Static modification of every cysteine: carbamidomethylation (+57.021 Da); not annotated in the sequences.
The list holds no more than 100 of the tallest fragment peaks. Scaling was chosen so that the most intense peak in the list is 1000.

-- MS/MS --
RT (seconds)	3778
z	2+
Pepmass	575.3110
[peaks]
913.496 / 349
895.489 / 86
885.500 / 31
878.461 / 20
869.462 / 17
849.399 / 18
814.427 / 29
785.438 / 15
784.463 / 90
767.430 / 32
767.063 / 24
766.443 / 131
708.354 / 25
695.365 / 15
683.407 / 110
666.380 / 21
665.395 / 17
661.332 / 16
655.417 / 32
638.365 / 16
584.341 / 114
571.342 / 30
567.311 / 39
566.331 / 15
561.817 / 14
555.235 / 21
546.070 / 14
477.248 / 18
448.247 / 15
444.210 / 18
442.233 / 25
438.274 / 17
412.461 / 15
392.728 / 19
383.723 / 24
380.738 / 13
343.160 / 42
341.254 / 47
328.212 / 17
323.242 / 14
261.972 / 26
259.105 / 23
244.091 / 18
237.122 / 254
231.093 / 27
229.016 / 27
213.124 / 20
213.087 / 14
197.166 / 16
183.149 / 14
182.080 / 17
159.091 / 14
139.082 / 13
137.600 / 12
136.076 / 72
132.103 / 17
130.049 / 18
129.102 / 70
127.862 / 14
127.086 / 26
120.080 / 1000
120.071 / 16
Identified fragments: 237.122 -> y_2 | 341.254 -> b_3 | 584.341 -> b_5 | 683.407 -> b_6 | 784.463 -> b_7 | 392.728 -> b_7^2+ | 913.496 -> b_8 | 323.242 -> b_3-H2O | 438.274 -> b_4-NH3 | 566.331 -> b_5-H2O | 567.311 -> b_5-NH3 | 665.395 -> b_6-H2O | 666.380 -> b_6-NH3 | 766.443 -> b_7-H2O | 767.430 -> b_7-NH3 | 383.723 -> b_7-H2O^2+ | 895.489 -> b_8-H2O | 448.247 -> b_8-H2O^2+ | 655.417 -> a_6 | 885.500 -> a_8 | 244.091 -> int NE | 343.160 -> int VNE | 444.210 -> int NEVT | 120.080 -> imm F
Top candidate: KLVNEVTEFA, probability 0.99
PTMs: none; Elemental formula: C52H84N12O17; Mass error: -0.3 ppm; Matched intensity: 76%; Bond coverage: 5 of 9; Protein: Albumin (ALB, P02768); Residues: 65-74; Organism: Homo sapiens; Measured neutral mass: 1148.607 Da; Order taken from the database: K1-V3, N4-E5, F9-A10

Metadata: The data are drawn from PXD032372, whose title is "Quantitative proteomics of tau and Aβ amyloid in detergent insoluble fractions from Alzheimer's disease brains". The analysed material came from Homo sapiens. Sample conditions: material: frontal cortex; clinical group: Alzheimer's disease. Proteins were subjected to digestion with Lys-N. Tandem mass spectra were obtained on Orbitrap Eclipse by means of HCD fragmentation.